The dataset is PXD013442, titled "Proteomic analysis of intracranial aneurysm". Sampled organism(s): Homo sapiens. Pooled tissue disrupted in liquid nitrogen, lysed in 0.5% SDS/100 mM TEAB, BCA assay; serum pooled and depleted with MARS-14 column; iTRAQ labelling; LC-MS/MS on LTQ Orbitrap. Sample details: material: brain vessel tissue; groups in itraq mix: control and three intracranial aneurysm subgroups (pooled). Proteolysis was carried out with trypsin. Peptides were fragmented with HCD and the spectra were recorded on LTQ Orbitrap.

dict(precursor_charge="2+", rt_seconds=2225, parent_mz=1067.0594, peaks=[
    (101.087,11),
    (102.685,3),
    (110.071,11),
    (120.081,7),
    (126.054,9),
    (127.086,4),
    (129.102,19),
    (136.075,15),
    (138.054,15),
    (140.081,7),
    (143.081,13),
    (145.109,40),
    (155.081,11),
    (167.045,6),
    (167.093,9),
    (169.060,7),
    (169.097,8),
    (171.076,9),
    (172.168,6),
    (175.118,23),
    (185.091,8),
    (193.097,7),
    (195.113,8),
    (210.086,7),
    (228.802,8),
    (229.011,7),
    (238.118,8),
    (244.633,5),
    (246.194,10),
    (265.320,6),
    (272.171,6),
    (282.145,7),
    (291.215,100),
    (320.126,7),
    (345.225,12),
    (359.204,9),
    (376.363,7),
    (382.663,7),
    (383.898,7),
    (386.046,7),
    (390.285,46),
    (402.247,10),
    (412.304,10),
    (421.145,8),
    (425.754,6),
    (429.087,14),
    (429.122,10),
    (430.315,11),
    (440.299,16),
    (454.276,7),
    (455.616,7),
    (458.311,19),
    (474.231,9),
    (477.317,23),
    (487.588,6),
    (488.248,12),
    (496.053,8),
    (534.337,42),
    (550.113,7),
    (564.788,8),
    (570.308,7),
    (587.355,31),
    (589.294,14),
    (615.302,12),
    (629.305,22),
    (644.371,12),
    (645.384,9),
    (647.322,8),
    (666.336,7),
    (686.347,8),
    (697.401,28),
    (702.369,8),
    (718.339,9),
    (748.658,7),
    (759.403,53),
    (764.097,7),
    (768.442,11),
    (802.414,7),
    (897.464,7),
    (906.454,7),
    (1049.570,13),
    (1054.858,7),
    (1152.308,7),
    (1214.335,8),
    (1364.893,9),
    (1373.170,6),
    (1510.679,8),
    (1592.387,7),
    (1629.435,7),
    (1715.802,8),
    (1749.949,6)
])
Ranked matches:
  [+144.1021]-LSLEGDHSTPPSAYGSVK[+144.1021] | confident
Calculated mass: 2132.0993 Da; Error: +2.3 ppm; Matched intensity: 44%; Cleavages seen: 12 of 17; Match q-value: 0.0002; Precursor neutral mass: 2132.104 Da; Order not shown by the fragments: L1-S2, H7-T9, P10-S12
Matched peaks: y(1) at 291.215, b(6) at 759.403, y(2) at 390.285, y(4) at 534.337, intact tag at 145.109, b(4) at 587.355, y(5) at 697.401, y(3) at 477.317, b(3) at 458.311, b(3)-H2O at 440.299, Y immonium at 136.075, y(9) at 1049.570, b(5) at 644.371, b(2) at 345.225, H immonium at 110.071, a(3) at 430.315, y(6) at 768.442, internal PPS at 282.145